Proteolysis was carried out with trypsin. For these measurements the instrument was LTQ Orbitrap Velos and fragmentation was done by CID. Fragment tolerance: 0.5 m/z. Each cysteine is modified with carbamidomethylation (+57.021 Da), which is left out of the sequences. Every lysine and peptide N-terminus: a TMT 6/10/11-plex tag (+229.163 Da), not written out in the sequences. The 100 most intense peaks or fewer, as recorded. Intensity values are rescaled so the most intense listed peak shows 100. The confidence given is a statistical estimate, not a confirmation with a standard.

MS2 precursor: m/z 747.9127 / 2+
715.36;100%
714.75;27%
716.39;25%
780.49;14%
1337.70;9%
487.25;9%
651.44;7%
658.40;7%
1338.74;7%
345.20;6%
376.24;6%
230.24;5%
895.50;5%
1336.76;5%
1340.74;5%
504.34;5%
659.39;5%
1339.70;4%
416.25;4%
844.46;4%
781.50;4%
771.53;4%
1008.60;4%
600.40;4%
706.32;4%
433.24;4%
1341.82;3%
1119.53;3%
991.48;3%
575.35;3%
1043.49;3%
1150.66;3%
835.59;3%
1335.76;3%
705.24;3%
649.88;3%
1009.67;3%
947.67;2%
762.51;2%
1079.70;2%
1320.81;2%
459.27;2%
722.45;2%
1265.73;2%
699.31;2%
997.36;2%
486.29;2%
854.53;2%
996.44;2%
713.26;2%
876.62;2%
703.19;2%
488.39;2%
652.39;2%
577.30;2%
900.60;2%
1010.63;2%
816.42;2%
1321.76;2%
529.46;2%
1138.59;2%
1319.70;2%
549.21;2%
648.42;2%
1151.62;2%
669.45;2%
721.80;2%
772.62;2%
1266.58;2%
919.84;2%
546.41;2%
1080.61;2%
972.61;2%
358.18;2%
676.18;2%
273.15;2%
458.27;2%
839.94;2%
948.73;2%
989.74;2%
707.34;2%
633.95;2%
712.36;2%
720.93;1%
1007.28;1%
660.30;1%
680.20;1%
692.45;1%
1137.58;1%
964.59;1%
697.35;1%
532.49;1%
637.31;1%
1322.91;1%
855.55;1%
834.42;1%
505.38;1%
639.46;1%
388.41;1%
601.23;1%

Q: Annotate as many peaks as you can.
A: 376.24 = y(1); 504.34 = y(2); 651.44 = y(3); 780.49 = y(4); 895.50 = y(5); 1008.60 = y(6); 1079.70 = y(7); 1150.66 = y(8); 345.20 = b(1); 416.25 = b(2); 487.25 = b(3); 600.40 = b(4); 715.36 = b(5); 844.46 = b(6); 991.48 = b(7); 1119.53 = b(8); 486.29 = y(2)-H2O; 762.51 = y(4)-H2O; 459.27 = a(3); 488.39 = b(3) isotope; 505.38 = y(2) isotope; 601.23 = b(4) isotope; 652.39 = y(3) isotope; 716.39 = b(5) isotope; 781.50 = y(4) isotope; 1009.67 = y(6) isotope; 1080.61 = y(7) isotope; 1151.62 = y(8) isotope

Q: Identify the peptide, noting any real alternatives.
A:
1) DAALDEFQK | 99%

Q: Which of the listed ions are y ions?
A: y1, y2, y3, y4, y5, y6, y7 and y8.

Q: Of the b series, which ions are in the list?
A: b1, b2, b3, b4, b5, b6, b7 and b8.

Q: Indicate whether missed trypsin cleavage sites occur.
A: It has none.

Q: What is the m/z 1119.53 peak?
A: The peak at m/z 1119.53 comes from b(8), that is, the first 8 residues (DAALDEFQ), charge 1+.